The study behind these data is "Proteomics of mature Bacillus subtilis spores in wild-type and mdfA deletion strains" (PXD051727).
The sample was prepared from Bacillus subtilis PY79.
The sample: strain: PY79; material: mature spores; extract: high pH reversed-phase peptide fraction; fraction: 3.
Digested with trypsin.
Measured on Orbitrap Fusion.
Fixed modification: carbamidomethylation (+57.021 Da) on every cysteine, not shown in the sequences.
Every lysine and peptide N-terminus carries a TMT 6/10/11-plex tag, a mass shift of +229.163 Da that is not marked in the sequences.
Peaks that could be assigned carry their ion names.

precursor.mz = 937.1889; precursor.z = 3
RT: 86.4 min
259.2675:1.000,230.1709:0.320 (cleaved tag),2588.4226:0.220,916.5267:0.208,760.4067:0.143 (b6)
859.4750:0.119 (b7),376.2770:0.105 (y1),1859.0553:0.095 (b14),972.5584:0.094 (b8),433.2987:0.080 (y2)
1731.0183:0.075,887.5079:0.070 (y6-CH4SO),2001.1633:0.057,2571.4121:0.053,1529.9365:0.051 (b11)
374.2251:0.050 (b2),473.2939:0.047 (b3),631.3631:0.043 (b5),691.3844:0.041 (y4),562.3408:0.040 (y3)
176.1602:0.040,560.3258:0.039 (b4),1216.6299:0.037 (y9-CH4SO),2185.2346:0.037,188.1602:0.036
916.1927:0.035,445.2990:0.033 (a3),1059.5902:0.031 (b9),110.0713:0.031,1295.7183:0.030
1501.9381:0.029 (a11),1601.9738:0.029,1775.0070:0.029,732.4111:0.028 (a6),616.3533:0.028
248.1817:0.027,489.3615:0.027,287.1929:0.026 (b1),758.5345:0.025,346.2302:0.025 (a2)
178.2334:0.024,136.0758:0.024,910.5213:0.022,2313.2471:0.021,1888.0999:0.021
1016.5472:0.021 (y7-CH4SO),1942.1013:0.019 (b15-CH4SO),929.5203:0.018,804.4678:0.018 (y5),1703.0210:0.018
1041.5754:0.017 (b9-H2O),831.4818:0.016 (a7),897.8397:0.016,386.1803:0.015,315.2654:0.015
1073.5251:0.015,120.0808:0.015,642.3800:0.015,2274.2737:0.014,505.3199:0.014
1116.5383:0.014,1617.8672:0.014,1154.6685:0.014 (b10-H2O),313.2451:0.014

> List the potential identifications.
{"GSVSAEVISLKAEEM(ox)IEEGK": "confident"}

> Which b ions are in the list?
b1, b2, b3, b4, b5, b6, b7, b8, b9, b11 and b14.

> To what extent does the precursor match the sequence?
That is an error of +1.8 ppm, since the calculated m/z is 937.1872.

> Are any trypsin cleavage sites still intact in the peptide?
Missed sites: 1, after K11.

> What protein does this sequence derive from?
Transaldolase (tal, P19669), residues 53 to 72.